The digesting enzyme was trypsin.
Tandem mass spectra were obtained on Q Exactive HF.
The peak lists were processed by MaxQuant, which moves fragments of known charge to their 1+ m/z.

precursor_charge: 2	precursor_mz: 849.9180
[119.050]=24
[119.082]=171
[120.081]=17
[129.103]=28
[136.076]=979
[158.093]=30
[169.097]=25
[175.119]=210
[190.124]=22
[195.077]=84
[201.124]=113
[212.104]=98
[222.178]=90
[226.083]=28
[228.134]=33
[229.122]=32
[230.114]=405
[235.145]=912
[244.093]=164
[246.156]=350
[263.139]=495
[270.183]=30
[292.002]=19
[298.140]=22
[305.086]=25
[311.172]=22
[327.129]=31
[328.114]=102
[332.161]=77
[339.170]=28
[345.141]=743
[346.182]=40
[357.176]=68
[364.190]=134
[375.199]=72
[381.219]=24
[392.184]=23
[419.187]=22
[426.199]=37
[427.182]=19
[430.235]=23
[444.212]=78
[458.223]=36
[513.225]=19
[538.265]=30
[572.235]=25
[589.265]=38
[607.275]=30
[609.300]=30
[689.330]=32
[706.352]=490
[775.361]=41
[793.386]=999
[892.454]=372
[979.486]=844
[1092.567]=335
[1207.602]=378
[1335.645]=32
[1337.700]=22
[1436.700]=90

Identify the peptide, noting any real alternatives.
#1 YVTQDLSVSPAYEAR: almost certain, 99%

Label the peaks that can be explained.
175.119 (y1) | 246.156 (y2) | 375.199 (y3) | 538.265 (y4) | 609.300 (y5) | 706.352 (y6) | 793.386 (y7) | 892.454 (y8) | 979.486 (y9) | 1092.567 (y10) | 1207.602 (y11) | 1335.645 (y12) | 1436.700 (y13) | 263.139 (b2) | 364.190 (b3) | 607.275 (b5) | 158.093 (y1-NH3) | 689.330 (y6-NH3) | 589.265 (b5-H2O) | 235.145 (a2) | 169.097 (int. PA) | 201.124 (int. VT) | 212.104 (int. TQ-H2O) | 230.114 (int. TQ) | 244.093 (int. QD) | 327.129 (int. TQD-H2O) | 332.161 (int. PAY) | 345.141 (int. TQD) | 357.176 (int. QDL) | 444.212 (int. VTQD) | 458.223 (int. TQDL) | 136.076 (Imm-Y)

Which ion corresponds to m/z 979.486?
That's y9 at m/z 979.486, in other words the last 9 residues (SVSPAYEAR), charge 1+.

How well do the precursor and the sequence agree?
-2.7 ppm, based on a calculated m/z of 849.9203.

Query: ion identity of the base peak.
The peak at m/z 793.386 is the ion y7, which here means the last 7 residues (SPAYEAR), charge 1+.

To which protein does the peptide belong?
1,4-alpha-glucan-branching enzyme (SMACR_04163, A0A8S8ZS78), residues 163 to 177.